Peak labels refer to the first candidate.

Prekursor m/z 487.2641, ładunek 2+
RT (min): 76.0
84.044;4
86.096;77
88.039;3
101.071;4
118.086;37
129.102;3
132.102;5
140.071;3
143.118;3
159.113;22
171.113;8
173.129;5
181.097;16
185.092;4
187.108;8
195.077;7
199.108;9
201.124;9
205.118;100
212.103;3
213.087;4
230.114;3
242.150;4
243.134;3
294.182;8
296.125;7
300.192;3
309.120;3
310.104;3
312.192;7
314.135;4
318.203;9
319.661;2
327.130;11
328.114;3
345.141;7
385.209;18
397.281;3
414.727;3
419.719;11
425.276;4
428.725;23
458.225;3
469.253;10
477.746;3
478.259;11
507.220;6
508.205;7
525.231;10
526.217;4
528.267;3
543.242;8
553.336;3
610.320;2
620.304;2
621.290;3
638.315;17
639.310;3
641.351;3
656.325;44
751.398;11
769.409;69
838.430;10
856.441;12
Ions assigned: y1 +V at 118.09, y2 +S at 205.12, y3 +L at 318.20, b2 +QT at 230.11, b3 +D at 345.14, b5 +PT at 543.24, b6 +L at 656.33, b7 +L at 769.41, b8 +S at 856.44, y2-H2O at 187.11, y3-H2O at 300.19, b2-H2O at 212.10, b2-NH3 at 213.09, b3-H2O at 327.13, b3-NH3 at 328.11, b5-H2O at 525.23, b5-NH3 at 526.22, b6-H2O at 638.32, b7-H2O at 751.40, b8-H2O at 838.43, a1 at 101.07, prec-H2O^2 at 478.26, PT-CO internal at 171.11, LS-CO internal at 173.13, PT-H2O internal at 181.10, PT internal at 199.11, LS internal at 201.12, PTL-H2O internal at 294.18, TDP-H2O internal at 296.13, PTL internal at 312.19, TDP internal at 314.14, PTLL internal at 425.28, Imm-Q-NH3 at 84.04, Imm-L/I at 86.10, Imm-D at 88.04
Ranked matches:
  QTDPTLLSV [near certain]
Bonds covered: 6 of 8 | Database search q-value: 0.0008 | Protein match: Signal recognition particle receptor subunit beta (SRPRB, Q9Y5M8) | Residues: 32-40 | Protein's organism: Homo sapiens | Order not shown by the fragments: Q1-T2, P4-T5

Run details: Taxonomy: Homo sapiens. Conditions of this sample: run type: fraction series; strain: SK-N-MC expressing HLA-A*02:01; material: cells; health: Ewing sarcoma; treatment: interferon gamma; dose: 100 IU/mL; time: 24 h; extract: HLA class I peptides (bb7.2 immunoprecipitation); fraction: 1. Peptides analyzed as is, no protease digest. Fragmentation by HCD; spectra measured on Orbitrap Fusion.